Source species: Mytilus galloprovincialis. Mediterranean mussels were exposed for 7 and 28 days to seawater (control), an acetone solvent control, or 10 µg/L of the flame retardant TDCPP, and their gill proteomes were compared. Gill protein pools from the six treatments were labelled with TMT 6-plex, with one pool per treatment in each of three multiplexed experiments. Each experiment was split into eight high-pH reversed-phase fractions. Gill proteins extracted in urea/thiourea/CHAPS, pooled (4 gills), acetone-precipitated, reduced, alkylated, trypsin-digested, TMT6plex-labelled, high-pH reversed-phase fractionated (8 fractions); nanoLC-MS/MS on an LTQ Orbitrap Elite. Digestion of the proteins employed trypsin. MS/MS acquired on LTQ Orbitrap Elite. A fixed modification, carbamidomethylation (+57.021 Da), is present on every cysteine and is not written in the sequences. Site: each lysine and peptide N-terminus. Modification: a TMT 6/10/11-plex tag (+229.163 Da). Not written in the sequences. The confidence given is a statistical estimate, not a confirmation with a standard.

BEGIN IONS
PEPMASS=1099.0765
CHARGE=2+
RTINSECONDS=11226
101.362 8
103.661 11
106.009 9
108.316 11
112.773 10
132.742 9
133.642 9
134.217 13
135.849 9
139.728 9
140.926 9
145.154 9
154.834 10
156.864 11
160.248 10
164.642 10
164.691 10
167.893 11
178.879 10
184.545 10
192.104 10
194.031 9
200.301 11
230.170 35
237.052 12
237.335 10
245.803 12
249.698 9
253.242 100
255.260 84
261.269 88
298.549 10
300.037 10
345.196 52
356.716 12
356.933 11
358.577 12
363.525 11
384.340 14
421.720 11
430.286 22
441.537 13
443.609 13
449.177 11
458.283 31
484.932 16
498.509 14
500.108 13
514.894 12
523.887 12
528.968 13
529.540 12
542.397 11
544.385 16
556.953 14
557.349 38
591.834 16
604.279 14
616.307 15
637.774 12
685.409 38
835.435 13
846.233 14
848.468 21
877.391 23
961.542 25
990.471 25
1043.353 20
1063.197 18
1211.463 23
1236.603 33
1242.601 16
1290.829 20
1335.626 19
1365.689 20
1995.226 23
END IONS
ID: DIVQYICDKEDVIE
Confidence: firm
Close rivals: n/a
Theoretical neutral mass: 2196.1390 Da | Cleavages seen: 8 of 13 | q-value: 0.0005 | Observed mass: 2196.138 Da
Explained peaks: 604.28 = y5, 345.20 = b1, 458.28 = b2, 557.35 = b3, 685.41 = b4, 848.47 = b5, 961.54 = b6, 1236.60 = b8, 430.29 = a2, 230.17 = whole tag